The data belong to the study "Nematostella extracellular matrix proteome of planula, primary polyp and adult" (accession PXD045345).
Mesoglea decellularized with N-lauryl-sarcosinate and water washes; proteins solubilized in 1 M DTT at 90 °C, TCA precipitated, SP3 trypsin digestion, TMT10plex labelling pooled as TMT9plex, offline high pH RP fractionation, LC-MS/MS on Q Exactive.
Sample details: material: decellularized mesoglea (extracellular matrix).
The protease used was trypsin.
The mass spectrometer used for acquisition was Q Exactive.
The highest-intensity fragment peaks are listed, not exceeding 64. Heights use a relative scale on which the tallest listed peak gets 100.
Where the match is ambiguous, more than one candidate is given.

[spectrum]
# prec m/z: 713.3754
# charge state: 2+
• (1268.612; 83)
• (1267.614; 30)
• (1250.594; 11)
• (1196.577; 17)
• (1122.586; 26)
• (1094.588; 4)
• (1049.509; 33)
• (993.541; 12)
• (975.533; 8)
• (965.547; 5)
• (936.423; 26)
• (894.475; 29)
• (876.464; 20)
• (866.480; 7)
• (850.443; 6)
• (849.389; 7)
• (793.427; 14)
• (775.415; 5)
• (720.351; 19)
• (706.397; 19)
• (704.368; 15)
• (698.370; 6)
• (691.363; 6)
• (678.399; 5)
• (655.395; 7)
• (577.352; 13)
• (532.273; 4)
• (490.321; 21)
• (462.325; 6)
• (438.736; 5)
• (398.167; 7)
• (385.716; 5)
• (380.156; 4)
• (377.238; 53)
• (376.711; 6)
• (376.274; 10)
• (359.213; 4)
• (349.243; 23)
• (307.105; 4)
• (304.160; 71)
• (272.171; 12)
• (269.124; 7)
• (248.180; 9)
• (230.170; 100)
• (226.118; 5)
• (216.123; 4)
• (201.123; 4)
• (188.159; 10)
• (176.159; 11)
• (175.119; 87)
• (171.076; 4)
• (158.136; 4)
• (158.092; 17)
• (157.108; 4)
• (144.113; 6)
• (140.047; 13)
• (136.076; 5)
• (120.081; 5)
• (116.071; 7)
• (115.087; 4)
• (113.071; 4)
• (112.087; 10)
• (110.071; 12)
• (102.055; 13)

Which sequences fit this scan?
* (tmt)-FISESTVEER (99%)

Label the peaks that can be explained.
230.170: cleaved tag, 175.119: y1, 304.160: y2, 377.238: b1, 1049.509: y9, 894.475: b6, 1122.586: b8, 936.423: y8, 349.243: a1, 490.321: b2, 876.464: b6-H2O, 706.397: b4, 720.351: y6, 158.092: y1-NH3, 704.368: parent-H2O++, 793.427: b5, 577.352: b3, 102.055: imm. E, 993.541: b7, 112.087: imm. R-NH3, 975.533: b7-H2O, 849.389: y7, 866.480: a6, 462.325: a2, 678.399: a4, 120.081: imm. F, 965.547: a7, 775.415: b5-H2O, 201.123: int IS, 532.273: y4, 157.108: y1-H2O, 1094.588: a8